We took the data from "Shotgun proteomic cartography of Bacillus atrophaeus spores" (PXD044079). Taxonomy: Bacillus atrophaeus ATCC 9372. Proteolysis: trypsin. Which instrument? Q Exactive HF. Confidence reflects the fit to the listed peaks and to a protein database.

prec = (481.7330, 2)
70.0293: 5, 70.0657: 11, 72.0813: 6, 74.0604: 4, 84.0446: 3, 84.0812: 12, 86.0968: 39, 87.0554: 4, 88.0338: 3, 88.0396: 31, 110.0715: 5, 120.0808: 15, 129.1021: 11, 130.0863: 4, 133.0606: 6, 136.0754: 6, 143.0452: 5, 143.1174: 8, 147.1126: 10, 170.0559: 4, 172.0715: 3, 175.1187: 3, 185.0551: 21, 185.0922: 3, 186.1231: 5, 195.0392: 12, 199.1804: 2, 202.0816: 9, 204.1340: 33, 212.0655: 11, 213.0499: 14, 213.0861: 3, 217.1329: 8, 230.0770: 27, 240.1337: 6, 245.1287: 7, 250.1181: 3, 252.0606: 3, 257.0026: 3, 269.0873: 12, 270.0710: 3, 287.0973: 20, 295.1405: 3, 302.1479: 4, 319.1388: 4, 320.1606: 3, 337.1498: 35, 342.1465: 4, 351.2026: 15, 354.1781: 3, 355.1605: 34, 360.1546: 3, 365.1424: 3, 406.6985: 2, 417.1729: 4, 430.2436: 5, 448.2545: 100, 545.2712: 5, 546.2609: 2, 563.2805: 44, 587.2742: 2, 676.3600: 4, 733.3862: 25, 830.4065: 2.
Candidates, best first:
* DNGIDPFGK, 99%
PTMs: none
Formula: C42H63N11O15
Calculated monoisotopic mass: 961.4505 Da
Cleavages seen: 7 of 8
Precursor neutral mass: 961.451 Da
Fragment assignments: P immonium at 70.0657 | K-17 immonium at 84.0812 | L/I immonium at 86.0968 | N immonium at 87.0554 | a1 at 88.0396 | F immonium at 120.0808 | y1-18 at 129.1021 | y1-17 at 130.0863 | y1 at 147.1126 | int NG at 172.0715 | int DP-28 at 185.0922 | y2-18 at 186.1231 | a2 at 202.0816 | y2 at 204.1340 | b2-18 at 212.0655 | b2-17 at 213.0499 | int DP at 213.0861 | int PF-28 at 217.1329 | b2 at 230.0770 | int PF at 245.1287 | b3-18 at 269.0873 | b3-17 at 270.0710 | b3 at 287.0973 | int PFG at 302.1479 | y3 at 351.2026 | int DPF at 360.1546 | int DPFG at 417.1729 | y4-18 at 430.2436 | y4 at 448.2545 | y5-18 at 545.2712 | y5 at 563.2805 | y6 at 676.3600 | y7 at 733.3862 | y8-17 at 830.4065